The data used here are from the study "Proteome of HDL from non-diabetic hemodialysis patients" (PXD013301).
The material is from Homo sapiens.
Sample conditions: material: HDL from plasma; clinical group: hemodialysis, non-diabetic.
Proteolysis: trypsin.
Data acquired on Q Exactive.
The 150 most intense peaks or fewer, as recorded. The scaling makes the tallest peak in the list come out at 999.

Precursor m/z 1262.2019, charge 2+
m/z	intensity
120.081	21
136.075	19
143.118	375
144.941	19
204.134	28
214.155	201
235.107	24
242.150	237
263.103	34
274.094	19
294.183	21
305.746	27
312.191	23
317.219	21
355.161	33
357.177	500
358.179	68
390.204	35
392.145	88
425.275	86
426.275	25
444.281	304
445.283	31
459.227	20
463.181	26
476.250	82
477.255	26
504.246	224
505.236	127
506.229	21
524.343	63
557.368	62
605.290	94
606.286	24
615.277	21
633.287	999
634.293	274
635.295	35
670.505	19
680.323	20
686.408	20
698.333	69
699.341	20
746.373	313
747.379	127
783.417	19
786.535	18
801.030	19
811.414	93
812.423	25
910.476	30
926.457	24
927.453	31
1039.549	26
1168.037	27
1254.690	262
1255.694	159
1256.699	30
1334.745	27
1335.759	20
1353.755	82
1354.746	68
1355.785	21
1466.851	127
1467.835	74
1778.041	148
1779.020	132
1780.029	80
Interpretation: [+57.0215]-IADFELPTIIVPEQTIEIPSIK
Posterior probability: 75%
Other candidates: another sequence or form (prob. 25%)
Labelled peaks: 120.08 [Imm-F]; 143.12 [a1]; 214.16 [a2]; 235.11 [internal DF-CO]; 242.15 [b2]; 263.10 [internal DF]; 294.18 [internal LPT-H2O]; 312.19 [internal LPT]; 355.16 [internal PEQ]; 357.18 [b3]; 358.18 [b3+i]; 390.20 [internal FEL]; 392.15 [internal DFE]; 425.28 [internal LPTI]; 426.28 [y4-H2O]; 444.28 [y4]; 445.28 [y4+i]; 463.18 [internal ADFE]; 476.25 [a4]; 477.26 [a4+i]; 504.25 [b4]; 524.34 [internal PTIIV]; 557.37 [y5]; 605.29 [a5]; 615.28 [b5-H2O]; 633.29 [b5]; 634.29 [b5+i]; 635.30 [b5+2i]; 686.41 [y6]; 698.33 [internal PEQTIE]; 699.34 [internal PEQTIE+i]; 746.37 [b6]; 747.38 [b6+i]; 926.46 [b8-H2O]; 1039.55 [b9-H2O]; 1254.69 [y11]; 1255.69 [y11+i]; 1256.70 [y11+2i]; 1353.76 [y12]; 1466.85 [y13]; 1778.04 [y16]